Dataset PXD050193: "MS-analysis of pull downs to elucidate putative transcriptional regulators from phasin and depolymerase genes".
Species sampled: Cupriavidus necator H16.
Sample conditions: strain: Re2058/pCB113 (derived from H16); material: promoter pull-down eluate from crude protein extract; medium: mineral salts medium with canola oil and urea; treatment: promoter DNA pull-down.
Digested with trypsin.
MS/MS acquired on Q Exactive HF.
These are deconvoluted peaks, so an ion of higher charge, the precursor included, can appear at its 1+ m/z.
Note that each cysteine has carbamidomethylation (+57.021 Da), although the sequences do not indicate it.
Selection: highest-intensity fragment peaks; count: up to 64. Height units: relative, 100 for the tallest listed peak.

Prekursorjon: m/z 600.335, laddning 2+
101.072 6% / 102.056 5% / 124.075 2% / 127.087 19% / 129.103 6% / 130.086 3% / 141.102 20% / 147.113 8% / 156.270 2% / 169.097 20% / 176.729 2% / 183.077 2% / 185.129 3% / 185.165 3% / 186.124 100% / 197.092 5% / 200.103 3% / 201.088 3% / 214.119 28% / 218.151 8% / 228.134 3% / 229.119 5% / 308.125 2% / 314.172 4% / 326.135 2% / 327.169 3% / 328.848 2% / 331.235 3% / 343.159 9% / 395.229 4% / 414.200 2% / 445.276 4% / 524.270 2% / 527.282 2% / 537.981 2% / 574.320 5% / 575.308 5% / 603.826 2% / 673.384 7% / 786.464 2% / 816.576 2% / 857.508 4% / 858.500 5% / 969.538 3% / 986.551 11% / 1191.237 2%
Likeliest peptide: NVQ[Deamidated]ALVENLAK (almost certain)
Formula: C52H90N14O18; Bond coverage: 9 of 10; Source protein: Phasin (phaP1, Q0KBV4); Organism: Cupriavidus necator; Stretches of unproven order: N1-V2
Peak identities: imm. E (102.056) | y1-H2O (129.103) | y1-NH3 (130.086) | y1 (147.113) | int. AL (185.129) | a2 (186.124) | b2-NH3 (197.092) | int. Q[Deamidated]A (201.088) | b2 (214.119) | y2 (218.151) | int. NL (228.134) | int. VQ[Deamidated] (229.119) | int. Q[Deamidated]AL (314.172) | b3-NH3 (326.135) | y3 (331.235) | b3 (343.159) | b4 (414.200) | y4 (445.276) | b5 (527.282) | y5 (574.320) | y6 (673.384) | y7 (786.464) | y8 (857.508) | y9-NH3 (969.538) | y9 (986.551)